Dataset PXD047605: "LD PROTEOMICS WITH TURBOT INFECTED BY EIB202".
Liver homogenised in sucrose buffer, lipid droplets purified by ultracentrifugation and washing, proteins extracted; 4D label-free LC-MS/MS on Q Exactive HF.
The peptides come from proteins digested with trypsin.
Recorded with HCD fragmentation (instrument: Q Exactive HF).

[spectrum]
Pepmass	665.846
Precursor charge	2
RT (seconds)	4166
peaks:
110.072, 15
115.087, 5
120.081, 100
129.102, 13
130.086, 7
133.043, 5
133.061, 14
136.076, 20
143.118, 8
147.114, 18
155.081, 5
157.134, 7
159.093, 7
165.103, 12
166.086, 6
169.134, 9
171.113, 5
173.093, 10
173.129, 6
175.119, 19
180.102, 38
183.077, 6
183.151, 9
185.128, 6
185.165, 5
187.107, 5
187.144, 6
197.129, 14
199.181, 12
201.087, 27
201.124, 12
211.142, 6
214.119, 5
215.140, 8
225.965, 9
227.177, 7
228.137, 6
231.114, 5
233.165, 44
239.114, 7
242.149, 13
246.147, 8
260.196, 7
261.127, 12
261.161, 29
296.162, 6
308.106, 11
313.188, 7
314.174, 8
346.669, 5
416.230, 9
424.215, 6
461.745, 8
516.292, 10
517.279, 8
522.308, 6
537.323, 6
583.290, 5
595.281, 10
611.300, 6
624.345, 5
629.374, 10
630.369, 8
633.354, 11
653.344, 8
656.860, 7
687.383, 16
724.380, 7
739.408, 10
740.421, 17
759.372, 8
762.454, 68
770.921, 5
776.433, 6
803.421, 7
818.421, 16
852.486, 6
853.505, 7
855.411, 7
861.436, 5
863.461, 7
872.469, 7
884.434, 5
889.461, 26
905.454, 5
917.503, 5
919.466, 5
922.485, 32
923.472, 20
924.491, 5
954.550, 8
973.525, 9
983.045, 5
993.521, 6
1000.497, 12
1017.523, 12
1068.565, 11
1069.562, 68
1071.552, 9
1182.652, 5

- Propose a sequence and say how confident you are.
  EALQAMGLTHLF (confidence 99%)

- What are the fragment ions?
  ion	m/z
imm H	110.072
imm F	120.081
y1	166.086
a2	173.093
b2-18	183.077
b2	201.087
y2-18	261.161
b3-18	296.162
internal-ALQ	313.188
b3	314.174
y3	416.230
b4-18	424.215
y4	517.279
y5	630.369
y6	687.383
y7	818.421
y8	889.461
y9-17	1000.497
y9	1017.523

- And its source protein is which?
  Antithrombin-III (SMAX5B_001039, A0A2U9C432), residues 1406 to 1417 (shared; other genes: 2).

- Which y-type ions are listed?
  y1, y3, y4, y5, y6, y7, y8 and y9.

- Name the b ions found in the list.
  b2 and b3.